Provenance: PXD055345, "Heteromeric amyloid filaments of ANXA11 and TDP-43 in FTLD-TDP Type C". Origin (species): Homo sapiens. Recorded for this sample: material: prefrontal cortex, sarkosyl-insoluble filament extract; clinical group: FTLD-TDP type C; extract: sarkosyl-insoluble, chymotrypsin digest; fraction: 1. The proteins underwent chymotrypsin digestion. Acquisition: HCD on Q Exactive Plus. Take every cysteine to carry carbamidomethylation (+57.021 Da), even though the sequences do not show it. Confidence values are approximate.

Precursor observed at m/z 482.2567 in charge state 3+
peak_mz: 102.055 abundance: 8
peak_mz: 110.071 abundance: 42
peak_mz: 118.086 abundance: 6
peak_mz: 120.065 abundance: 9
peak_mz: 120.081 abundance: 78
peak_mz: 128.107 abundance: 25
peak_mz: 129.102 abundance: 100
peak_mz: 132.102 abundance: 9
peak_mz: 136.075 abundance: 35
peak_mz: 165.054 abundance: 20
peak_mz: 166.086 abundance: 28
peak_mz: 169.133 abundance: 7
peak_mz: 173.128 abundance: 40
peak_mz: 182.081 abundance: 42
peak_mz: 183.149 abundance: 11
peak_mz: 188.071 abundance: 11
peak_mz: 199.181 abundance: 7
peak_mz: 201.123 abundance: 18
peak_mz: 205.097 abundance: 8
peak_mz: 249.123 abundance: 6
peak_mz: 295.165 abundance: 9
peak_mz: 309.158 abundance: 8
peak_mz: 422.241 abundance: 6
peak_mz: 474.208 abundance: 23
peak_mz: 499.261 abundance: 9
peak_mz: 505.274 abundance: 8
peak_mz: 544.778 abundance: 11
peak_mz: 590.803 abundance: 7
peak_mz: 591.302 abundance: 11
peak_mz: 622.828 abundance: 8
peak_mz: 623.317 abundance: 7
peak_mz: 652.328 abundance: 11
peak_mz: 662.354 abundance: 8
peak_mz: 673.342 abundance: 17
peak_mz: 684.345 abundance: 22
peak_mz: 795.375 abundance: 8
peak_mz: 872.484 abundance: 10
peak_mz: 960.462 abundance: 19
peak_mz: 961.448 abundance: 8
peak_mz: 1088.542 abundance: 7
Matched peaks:
y1	166.09
y4	474.21
y6	684.35
y8	960.46
y9	1088.54
y9^2+	544.78
y11^2+	622.83
y12^2+	673.34
b2	201.12
y7-H2O	795.38
a2	173.13
imm. E	102.06
imm. H	110.07
imm. F	120.08
Best hit: VTGVKFEPIHGNF (0.99)
Error: -1.9 ppm
Matched intensity: 45%
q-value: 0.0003
Source protein: U4/U6 small nuclear ribonucleoprotein Prp4 (PRPF4, O43172)
Protein's organism: Homo sapiens
Precursor neutral mass: 1443.748 Da
Stretches of unproven order: G3-V4, F6-E7, P8-I9, H10-N12